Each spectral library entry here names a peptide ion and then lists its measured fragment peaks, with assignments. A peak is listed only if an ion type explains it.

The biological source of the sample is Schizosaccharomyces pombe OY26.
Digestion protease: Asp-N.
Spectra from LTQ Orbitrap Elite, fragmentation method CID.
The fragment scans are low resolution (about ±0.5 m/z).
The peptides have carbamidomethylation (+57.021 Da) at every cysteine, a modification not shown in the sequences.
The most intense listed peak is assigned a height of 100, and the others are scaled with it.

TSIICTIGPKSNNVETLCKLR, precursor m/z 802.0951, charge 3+
{284.1, 25} <b3-H2O>, {288.1, 10} <y2>, {576.4, 31} <y4>, {667.5, 16} <y11 2+>, {689.5, 31} <y5>
{702.0, 64} <y18 3+>, {739.6, 28} <y19 3+>, {808.6, 40} <y14 2+>, {865.4, 76} <y15 2+>, {901.5, 10} <y7-H2O>
{919.5, 100} <y7>, {920.5, 28} <y7 isotope>, {995.1, 18} <b18 2+>, {1018.5, 14} <y8>, {1333.7, 12} <y11>
How sure: very strong

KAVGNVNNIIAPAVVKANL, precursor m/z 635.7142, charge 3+
{399.3, 6} <b8 2+>, {406.3, 83} <y8 2+>, {441.9, 58} <y9 2+>, {445.4, 7} <y4>, {455.9, 24} <b9 2+>
{498.5, 18} <y10 2+>, {544.3, 17} <y5>, {547.8, 32} <b11 2+>, {596.6, 11} <b12 2+>, {643.4, 10} <y6>
{681.5, 14} <b14 2+>, {683.5, 6} <b7>, {714.5, 12} <y7>, {794.5, 5} <y8-NH3>, {797.4, 11} <b8>
{798.5, 6} <b8 isotope>, {811.5, 100} <y8>, {812.5, 44} <y8 isotope>, {882.5, 30} <y9>, {883.6, 14} <y9 isotope>
{887.4, 5} <b18 2+>, {910.5, 13} <b9>, {911.6, 7} <b9 isotope>, {995.5, 17} <y10>, {996.6, 9} <y10 isotope>
{1023.6, 14} <b10>, {1024.7, 10} <b10 isotope>, {1094.6, 28} <b11>, {1095.6, 17} <b11 isotope>
How sure: very strong

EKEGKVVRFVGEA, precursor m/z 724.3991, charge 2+
{240.1, 16} <b2-H2O>, {387.2, 20} <b3>, {522.4, 8} <y5 or y10-H2O 2+>, {554.3, 24} <b5-H2O>, {587.1, 50} <b10 2+ or y11-H2O 2+>
{595.9, 16} <y11 2+>, {653.4, 27} <b6-H2O>, {660.1, 56} <y12 2+>, {678.4, 63} <y6>, {679.2, 10} <y6 isotope>
{680.1, 100} <b12 2+>, {752.4, 14} <b7-H2O>, {770.3, 16} <b7>, {777.4, 71} <y7>, {778.4, 31} <y7 isotope>
{876.5, 81} <y8>, {877.5, 50} <y8 isotope>, {908.6, 10} <b8-H2O>, {926.6, 10} <b8>, {1055.7, 9} <b9-H2O>
{1061.6, 52} <y10>, {1062.6, 21} <y10 isotope>, {1172.7, 9} <b10>, {1190.7, 34} <y11>, {1191.9, 17} <y11 isotope>
How sure: very strong

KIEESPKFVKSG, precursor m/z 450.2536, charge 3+
{163.0, 8} <y2>, {291.2, 6} <y3>, {381.9, 11} <y7 2+>, {390.2, 10} <y4>, {425.5, 30} <y8 2+ or b11 3+>
{483.2, 8} <b4-NH3>, {490.1, 15} <y9 2+>, {500.3, 6} <b4>, {529.7, 14} <b9 2+>, {537.3, 21} <y5>
{538.4, 8} <y5 isotope>, {545.5, 33} <y10-H2O 2+>, {554.7, 62} <y10 2+>, {594.3, 31} <b10 2+>, {611.1, 100} <y11 2+>
How sure: very strong

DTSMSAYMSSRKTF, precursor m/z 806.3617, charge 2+
{286.0, 14} <b3-H2O>, {395.3, 7} <y3>, {551.3, 9} <y4>, {575.2, 11} <b6-H2O>, {593.2, 10} <b6>
{638.4, 27} <y5>, {639.3, 8} <y5 isotope>, {655.1, 16} <y11 2+>, {689.5, 9} <y12-H2O 2+>, {698.5, 49} <y12 2+>
{723.9, 67} <b13 2+>, {725.4, 93} <y6>, {726.4, 27} <y6 isotope>, {738.3, 16} <b7-H2O>, {749.1, 69} <y13 2+>
{756.2, 10} <b7>, {838.4, 9} <y7-H2O>, {856.4, 100} <y7>, {857.4, 34} <y7 isotope>, {1002.5, 8} <y8-NH3>
{1019.5, 95} <y8>, {1020.5, 46} <y8 isotope>, {1090.5, 39} <y9>, {1091.5, 20} <y9 isotope>, {1159.5, 7} <y10-H2O>
{1177.6, 60} <y10>, {1178.6, 24} <y10 isotope>, {1217.4, 14} <b11>, {1308.5, 9} <y11>, {1345.6, 22} <b12>
{1346.6, 12} <b12 isotope>
How sure: very strong

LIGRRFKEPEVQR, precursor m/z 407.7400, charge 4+
{175.0, 30} <y1>, {199.1, 17} <a2>, {227.1, 12} <b2>, {303.2, 72} <y2>, {370.4, 8} <y6-H2O 2+>
{372.4, 10} <b6 2+>, {379.4, 20} <y6 2+>, {436.6, 70} <b7 2+>, {501.1, 100} <b8 2+>, {531.3, 18} <y4>
{613.9, 41} <b10 2+>, {628.4, 12} <y5>
How sure: very strong